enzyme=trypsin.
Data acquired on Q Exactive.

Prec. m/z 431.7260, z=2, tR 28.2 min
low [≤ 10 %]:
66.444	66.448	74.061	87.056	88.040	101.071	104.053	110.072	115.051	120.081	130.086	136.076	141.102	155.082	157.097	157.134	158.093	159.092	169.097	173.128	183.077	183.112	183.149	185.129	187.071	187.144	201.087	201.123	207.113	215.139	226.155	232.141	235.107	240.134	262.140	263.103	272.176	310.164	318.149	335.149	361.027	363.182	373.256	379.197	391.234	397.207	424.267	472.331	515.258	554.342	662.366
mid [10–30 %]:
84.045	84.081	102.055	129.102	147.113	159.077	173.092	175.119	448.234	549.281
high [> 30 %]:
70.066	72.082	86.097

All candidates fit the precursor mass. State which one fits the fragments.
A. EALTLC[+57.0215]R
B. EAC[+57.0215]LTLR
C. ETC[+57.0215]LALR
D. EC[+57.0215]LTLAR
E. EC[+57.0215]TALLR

A
b and y ions that find a matching peak: 6 for A, 3 for B, 2 for C, 1 for D and 2 for E.

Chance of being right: 99%
Peak identities:
mz,ion
175.119,y1
335.149,y2
448.234,y3
549.281,y4
662.366,y5
201.087,b2
158.093,y1-NH3
183.077,b2-H2O
397.207,b4-H2O
102.055,a1
173.092,a2
74.061,Imm-T
84.045,Imm-E-H2O
86.097,Imm-L/I